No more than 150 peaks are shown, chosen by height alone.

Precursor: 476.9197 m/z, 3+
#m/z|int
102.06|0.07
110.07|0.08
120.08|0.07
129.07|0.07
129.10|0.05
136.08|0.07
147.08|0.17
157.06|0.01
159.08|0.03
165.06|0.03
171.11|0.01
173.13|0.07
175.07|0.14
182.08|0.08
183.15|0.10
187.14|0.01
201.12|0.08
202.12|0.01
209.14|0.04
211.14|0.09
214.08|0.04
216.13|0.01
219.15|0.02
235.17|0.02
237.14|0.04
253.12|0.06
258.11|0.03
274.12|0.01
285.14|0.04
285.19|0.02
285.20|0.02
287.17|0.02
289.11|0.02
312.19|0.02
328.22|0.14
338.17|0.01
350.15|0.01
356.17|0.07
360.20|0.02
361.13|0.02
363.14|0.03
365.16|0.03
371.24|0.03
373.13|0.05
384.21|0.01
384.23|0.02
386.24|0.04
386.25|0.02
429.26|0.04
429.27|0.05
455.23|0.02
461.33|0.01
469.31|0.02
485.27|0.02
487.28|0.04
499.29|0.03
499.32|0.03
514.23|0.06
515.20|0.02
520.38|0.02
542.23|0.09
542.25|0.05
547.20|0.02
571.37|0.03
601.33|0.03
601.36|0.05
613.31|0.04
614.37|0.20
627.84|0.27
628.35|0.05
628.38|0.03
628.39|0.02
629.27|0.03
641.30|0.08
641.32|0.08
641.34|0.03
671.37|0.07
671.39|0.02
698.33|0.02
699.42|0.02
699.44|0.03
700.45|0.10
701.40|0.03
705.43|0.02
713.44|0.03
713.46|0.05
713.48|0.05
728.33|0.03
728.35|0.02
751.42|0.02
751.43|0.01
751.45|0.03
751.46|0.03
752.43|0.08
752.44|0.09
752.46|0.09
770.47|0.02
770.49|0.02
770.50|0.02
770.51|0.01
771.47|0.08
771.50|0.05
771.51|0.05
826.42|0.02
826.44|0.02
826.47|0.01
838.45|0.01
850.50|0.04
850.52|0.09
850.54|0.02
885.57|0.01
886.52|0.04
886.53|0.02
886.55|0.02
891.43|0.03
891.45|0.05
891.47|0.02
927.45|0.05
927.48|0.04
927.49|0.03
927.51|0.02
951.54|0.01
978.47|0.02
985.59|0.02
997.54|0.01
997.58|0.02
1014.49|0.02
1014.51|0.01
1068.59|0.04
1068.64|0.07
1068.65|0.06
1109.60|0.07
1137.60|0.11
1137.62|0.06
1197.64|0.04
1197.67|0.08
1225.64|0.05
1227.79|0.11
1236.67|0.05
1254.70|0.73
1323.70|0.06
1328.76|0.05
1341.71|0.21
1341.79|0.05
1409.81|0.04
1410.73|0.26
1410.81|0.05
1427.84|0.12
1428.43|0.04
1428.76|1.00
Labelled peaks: 102.06 [E immonium], 110.07 [H immonium], 120.08 [F immonium], 147.08 [a2], 157.06 [b2-H2O], 175.07 [b2], 214.08 [b3-H2O], 258.11 [int GEA], 285.19 [int VGK], 287.17 [int GKT], 312.19 [int TPI], 328.22 [y3], 356.17 [int AFH], 361.13 [b4], 384.23 [int GKTP], 386.24 [int VGKT], 429.27 [y4], 455.23 [int AFHV], 499.29 [y9++], 542.25 [b11-H2O++], 614.37 [y6], 627.84 [y12++], 628.35 [y12++ 13C], 671.37 [y13++], 713.46 [y7], 850.52 [y8], 997.58 [y9], 1068.64 [y10], 1197.67 [y11], 1236.67 [y12-H2O], 1254.70 [y12], 1323.70 [y13-H2O], 1341.71 [y13], 1428.76 [prec]
Proposed peptide: SSGEAFHVGKTPIV
ID confidence: secure, 99%
PTMs: none | Chemical formula: C64H101N17O20 | Mass error: -2.5 ppm | Backbone bonds with an ion: 10 of 13 | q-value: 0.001 | From protein: Alpha-2-HS-glycoprotein (AHSG, P12763) | Species: Bos taurus

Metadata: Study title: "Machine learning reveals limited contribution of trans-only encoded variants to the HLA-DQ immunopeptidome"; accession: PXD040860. Sample: Homo sapiens. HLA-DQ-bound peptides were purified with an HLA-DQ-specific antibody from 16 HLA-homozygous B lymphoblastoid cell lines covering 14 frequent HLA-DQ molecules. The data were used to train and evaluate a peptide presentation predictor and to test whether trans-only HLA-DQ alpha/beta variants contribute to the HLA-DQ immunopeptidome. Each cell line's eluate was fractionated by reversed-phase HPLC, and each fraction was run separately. Recorded for this sample: run type: fraction series; strain: IHW09072; material: HLA-homozygous B lymphoblastoid cells; medium: RPMI with 15% fetal bovine serum and sodium pyruvate; extract: HLA-DQ-bound peptides (SPVL3 antibody affinity eluate); fraction: RP-HPLC fraction 20. The analysis was done without digesting the sample with a protease. The data come from TripleTOF 5600.